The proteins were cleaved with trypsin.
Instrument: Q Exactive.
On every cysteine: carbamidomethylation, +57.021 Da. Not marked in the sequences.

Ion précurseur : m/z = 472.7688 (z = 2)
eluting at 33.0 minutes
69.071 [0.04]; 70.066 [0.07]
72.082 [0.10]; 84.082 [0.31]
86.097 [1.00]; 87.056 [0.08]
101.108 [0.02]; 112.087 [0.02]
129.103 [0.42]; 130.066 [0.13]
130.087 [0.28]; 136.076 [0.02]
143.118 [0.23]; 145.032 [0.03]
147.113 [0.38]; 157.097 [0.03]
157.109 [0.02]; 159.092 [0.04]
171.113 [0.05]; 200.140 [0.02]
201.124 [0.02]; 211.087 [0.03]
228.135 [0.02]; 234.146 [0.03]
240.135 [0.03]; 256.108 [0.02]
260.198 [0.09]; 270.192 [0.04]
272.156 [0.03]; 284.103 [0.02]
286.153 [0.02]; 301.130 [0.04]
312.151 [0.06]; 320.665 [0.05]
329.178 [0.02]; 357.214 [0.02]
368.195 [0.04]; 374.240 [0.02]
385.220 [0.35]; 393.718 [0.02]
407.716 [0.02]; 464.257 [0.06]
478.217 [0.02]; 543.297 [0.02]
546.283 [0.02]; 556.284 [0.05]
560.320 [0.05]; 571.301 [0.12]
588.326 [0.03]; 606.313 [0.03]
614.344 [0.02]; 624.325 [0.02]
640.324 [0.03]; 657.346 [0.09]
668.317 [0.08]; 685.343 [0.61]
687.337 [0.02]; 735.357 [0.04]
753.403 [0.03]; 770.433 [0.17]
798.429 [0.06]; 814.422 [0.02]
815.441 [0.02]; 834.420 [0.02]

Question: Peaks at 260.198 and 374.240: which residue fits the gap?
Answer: The two peaks differ by 114.042; this matches asparagine (N), residue mass 114.043.

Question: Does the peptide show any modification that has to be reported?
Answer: No, there is none to report.

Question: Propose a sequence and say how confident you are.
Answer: RLDWNIK
Conf.: 99%

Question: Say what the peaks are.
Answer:
immonium K-NH3	84.082
immonium L/I	86.097
immonium N	87.056
immonium K	101.108
immonium R-NH3	112.087
y1-H2O+	129.103
y1-NH3+	130.087
y1+	147.113
immonium W	159.092
internal NI-CO	200.140
internal NI	228.135
y2+	260.198
b2+	270.192
b4++	286.153
internal WN	301.130
y3-NH3+	357.214
b3-NH3+	368.195
y3+	374.240
b3+	385.220
prec-NH3++	464.257
y4-NH3+	543.297
y4+	560.320
b4+	571.301
a5+	657.346
b5-NH3+	668.317
b5+	685.343
a6+	770.433
b6+	798.429

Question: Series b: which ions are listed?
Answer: b2, b3, b4, b5 and b6.

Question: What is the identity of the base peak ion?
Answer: Ion immonium L/I is the peak at m/z 86.097: the immonium ion of leucine or isoleucine.